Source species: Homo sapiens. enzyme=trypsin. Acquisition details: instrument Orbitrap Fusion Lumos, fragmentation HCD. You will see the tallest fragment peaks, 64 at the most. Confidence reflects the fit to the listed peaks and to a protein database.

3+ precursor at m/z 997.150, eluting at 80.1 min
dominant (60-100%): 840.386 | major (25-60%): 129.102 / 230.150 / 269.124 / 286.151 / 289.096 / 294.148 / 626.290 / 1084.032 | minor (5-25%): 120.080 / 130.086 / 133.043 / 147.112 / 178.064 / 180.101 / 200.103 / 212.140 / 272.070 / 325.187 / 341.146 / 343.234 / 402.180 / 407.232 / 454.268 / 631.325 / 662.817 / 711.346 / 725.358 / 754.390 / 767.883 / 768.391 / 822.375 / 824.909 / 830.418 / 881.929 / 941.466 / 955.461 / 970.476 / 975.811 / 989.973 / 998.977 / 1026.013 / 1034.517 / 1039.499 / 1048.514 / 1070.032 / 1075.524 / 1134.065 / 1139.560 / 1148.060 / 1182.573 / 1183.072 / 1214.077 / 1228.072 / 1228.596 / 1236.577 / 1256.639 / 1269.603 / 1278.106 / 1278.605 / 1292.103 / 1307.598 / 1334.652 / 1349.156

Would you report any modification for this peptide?
Yes: carbamidomethylation on C21 and oxidation on M24.

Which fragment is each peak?
120.080: immonium F
129.102: y1-H2O
130.086: y1-NH3
133.043: immonium C(cam)
147.112: y1
200.103: int(AQ)
230.150: y2-CH4SO
269.124: b2-NH3
286.151: b2
289.096: int(QC(cam))
294.148: y2
325.187: int(PLN)
341.146: int(PQD)
343.234: y3-CH4SO
402.180: int(C(cam)QL)
407.232: y3
626.290: b5
631.325: y5-CH4SO
662.817: b11++
711.346: b12++
725.358: b6
767.883: b13++
768.391: b13++ M+1
822.375: b7-H2O
824.909: b14++
830.418: y7-CH4SO
840.386: b7
881.929: b15++
955.461: b16++
975.811: parent-CH4SO+++
989.973: b17-H2O++
998.977: b17++
1039.499: b18-H2O++
1048.514: b18++
1075.524: y18++
1084.032: b19++
1148.060: b20++
1182.573: y20++
1183.072: y20++ M+1
1228.072: b21++
1292.103: b22++
1307.598: b11-NH3

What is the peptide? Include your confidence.
ERPQDVDQREAPLNNFSVAQC(cam)QLM(ox)K
Match confidence: secure

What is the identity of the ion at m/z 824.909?
The peak at m/z 824.909 is assigned to b14++, which represents the first 14 residues (ERPQDVDQREAPLN), charge 2+.